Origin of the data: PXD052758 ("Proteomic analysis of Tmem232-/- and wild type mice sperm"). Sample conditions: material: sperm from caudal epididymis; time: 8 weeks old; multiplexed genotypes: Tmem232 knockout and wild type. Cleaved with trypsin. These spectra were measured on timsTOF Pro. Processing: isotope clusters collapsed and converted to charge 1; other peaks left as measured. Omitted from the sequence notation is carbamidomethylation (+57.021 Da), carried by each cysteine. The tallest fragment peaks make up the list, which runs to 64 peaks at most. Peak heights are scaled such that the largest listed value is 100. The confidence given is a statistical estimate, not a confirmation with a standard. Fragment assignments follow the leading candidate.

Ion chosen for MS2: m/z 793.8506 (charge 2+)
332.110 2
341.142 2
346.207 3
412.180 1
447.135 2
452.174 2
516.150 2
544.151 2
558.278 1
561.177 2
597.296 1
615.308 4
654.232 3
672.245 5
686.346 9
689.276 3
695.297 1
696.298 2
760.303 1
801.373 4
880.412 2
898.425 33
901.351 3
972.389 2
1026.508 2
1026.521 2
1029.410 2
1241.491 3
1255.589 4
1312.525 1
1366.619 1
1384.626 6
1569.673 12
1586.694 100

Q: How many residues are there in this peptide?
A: It has 16 residues.

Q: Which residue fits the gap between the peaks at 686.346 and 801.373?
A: It works out to 115.027, which fits aspartate (D) (residue mass 115.027).

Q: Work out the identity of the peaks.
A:
y4: 346.207
y7: 615.308
y8: 686.346
y9: 801.373
y10: 898.425
y11: 1026.521
y13: 1255.589
y14: 1384.626
b3: 332.110
b4: 447.135
b5: 561.177
b6: 689.276
b8: 901.351
b9: 972.389
b10: 1029.410
b12: 1241.491
b13: 1312.525
y7-18: 597.296
y10-18: 880.412
y14-18: 1366.619
b5-17: 544.151
b6-17: 672.245
precursor: 1586.694
PDAG internal: 341.142
PDAAG internal: 412.180

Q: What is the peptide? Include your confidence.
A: SDEDNKPDAGPDAAGK
How sure: 99%

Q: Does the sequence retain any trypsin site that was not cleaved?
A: None present.

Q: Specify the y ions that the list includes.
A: y4, y7, y8, y9, y10, y11, y13 and y14.

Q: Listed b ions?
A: b3, b4, b5, b6, b8, b9, b10, b12 and b13.

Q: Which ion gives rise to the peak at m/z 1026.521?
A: That's y11 at m/z 1026.521, in other words the last 11 residues (KPDAGPDAAGK), charge 1+.